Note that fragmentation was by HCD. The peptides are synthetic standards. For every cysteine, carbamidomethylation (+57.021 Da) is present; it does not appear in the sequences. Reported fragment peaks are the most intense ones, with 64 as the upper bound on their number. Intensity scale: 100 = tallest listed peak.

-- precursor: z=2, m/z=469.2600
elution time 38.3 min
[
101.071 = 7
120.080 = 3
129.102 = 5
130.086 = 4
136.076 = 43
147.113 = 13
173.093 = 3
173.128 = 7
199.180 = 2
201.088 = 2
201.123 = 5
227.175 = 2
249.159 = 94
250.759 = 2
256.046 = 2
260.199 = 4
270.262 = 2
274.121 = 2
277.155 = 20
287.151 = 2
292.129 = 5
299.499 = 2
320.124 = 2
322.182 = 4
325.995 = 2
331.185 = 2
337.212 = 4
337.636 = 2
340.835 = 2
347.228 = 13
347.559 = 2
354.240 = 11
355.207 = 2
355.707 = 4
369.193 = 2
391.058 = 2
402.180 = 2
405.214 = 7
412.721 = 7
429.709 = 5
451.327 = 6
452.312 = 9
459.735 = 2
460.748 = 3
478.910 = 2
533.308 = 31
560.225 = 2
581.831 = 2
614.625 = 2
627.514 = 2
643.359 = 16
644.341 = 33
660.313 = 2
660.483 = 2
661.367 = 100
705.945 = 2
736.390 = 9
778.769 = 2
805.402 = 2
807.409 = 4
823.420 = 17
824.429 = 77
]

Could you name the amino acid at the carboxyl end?
Lysine [K].

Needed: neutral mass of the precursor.
Subtract 1.00728 from the m/z and multiply the result by 2: 936.505 Da.

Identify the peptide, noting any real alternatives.
LYQWSLK 0.99

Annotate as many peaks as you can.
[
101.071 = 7 [immonium Q]
120.080 = 3 [unknown]
129.102 = 5 [y1-H2O]
130.086 = 4 [y1-NH3]
136.076 = 43 [immonium Y]
147.113 = 13 [y1]
173.093 = 3 [unknown]
173.128 = 7 [int SL-CO]
199.180 = 2 [unknown]
201.088 = 2 [unknown]
201.123 = 5 [int SL]
227.175 = 2 [unknown]
249.159 = 94 [a2]
250.759 = 2 [unknown]
256.046 = 2 [unknown]
260.199 = 4 [y2]
270.262 = 2 [unknown]
274.121 = 2 [int WS]
277.155 = 20 [b2]
287.151 = 2 [unknown]
292.129 = 5 [int YQ]
299.499 = 2 [unknown]
320.124 = 2 [unknown]
322.182 = 4 [y5-H2O²⁺]
325.995 = 2 [unknown]
331.185 = 2 [y5²⁺]
337.212 = 4 [unknown]
337.636 = 2 [unknown]
340.835 = 2 [unknown]
347.228 = 13 [y3]
347.559 = 2 [unknown]
354.240 = 11 [unknown]
355.207 = 2 [unknown]
355.707 = 4 [unknown]
369.193 = 2 [unknown]
391.058 = 2 [unknown]
402.180 = 2 [int QWS]
405.214 = 7 [b3]
412.721 = 7 [y6²⁺]
429.709 = 5 [unknown]
451.327 = 6 [unknown]
452.312 = 9 [unknown]
459.735 = 2 [unknown]
460.748 = 3 [parent-NH3²⁺]
478.910 = 2 [unknown]
533.308 = 31 [y4]
560.225 = 2 [unknown]
581.831 = 2 [unknown]
614.625 = 2 [unknown]
627.514 = 2 [unknown]
643.359 = 16 [y5-H2O]
644.341 = 33 [y5-NH3]
660.313 = 2 [b5-H2O]
660.483 = 2 [unknown]
661.367 = 100 [y5]
705.945 = 2 [unknown]
736.390 = 9 [unknown]
778.769 = 2 [unknown]
805.402 = 2 [unknown]
807.409 = 4 [y6-NH3]
823.420 = 17 [unknown]
824.429 = 77 [y6]
]

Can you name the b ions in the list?
b2 and b3.

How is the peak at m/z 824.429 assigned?
What appears at m/z 824.429 is y6, namely the last 6 residues (YQWSLK), charge 1+.

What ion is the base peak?
m/z 661.367 is y5: the last 5 residues (QWSLK), charge 1+.